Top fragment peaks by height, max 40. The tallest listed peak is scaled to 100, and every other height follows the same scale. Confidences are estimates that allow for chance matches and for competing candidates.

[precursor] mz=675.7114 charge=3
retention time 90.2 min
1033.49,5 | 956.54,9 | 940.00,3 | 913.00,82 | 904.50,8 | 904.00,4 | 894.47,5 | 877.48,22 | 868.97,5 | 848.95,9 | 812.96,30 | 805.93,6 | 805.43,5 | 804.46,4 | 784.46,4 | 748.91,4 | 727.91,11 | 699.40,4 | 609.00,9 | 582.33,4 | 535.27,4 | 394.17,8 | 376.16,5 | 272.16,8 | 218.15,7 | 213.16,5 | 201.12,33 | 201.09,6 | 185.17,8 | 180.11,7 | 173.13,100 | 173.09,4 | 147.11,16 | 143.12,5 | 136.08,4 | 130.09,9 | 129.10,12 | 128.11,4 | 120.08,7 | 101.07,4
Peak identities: 101.07 imm(Q) | 129.10 y1-H2O+ | 130.09 y1-NH3+ | 147.11 y1+ | 173.09 internal AE-CO | 173.13 a2+ | 201.09 internal AE | 201.12 b2+ | 272.16 b3+ | 609.00 y16+++ | 699.40 y11++ | 727.91 y12++ | 784.46 y13++ | 804.46 y14-NH3++ | 812.96 y14++ | 868.97 y15-NH3++ | 877.48 y15++ | 904.00 y16-H2O++ | 904.50 y16-NH3++ | 913.00 y16++
Best match: SIAEGIGPEERRQTLLQK
How sure: 90%
Competing matches: nothing close
Mods: none | Molecular formula: C86H149N27O29 | Theoretical neutral mass: 2024.1015 Da | Intensity explained: 77% | Species: Homo sapiens | Neutral mass: 2024.112 Da | Order not shown by the fragments: S1-I2, P8-Q17

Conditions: Sample from Homo sapiens. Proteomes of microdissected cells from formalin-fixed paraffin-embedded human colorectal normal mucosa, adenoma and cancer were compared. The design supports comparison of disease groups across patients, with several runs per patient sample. Recorded for this sample: material: colorectal tissue, microdissected cells (FFPE); clinical group: cancer. The digestion used trypsin. Fragmented using HCD.